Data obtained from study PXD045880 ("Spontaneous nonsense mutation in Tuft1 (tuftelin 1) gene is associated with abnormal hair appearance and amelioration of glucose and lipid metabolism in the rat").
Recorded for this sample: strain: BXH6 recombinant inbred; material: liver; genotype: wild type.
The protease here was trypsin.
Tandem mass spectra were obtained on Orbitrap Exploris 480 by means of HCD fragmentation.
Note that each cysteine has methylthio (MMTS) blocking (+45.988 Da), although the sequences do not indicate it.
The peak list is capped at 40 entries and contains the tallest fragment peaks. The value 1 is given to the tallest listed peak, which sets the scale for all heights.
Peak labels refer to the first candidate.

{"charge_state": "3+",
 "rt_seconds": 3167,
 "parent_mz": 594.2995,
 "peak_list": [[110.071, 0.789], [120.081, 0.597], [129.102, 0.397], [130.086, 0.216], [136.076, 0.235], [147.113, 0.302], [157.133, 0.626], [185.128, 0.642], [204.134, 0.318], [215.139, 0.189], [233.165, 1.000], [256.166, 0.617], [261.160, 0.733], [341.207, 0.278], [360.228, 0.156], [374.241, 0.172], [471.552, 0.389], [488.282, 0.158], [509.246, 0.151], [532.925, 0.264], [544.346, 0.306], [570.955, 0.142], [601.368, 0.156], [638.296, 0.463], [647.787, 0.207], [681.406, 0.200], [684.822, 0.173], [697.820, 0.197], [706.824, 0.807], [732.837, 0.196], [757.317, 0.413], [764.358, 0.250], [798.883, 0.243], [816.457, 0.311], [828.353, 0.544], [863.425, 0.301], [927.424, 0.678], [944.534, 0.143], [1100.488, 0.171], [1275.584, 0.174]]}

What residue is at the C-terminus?
It is lysine (K).

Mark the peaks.
- 147.113: y1+
- 204.134: y2+
- 374.241: y4+
- 544.346: y6+
- 681.406: y7+
- 341.207: y7++
- 1275.584: y13+
- 638.296: y13++
- 706.824: y14++
- 509.246: y15+++
- 798.883: y16++
- 532.925: y16+++
- 185.128: b2+
- 256.166: b3+
- 1100.488: b11+
- 647.787: b13++
- 732.837: b15++
- 129.102: y1-H2O+
- 130.086: y1-NH3+
- 697.820: y14-H2O++
- 157.133: a2+
- 110.071: imm. H

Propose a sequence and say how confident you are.
ALALHGTCTGEHGIGLGK
Confidence in the match: 99%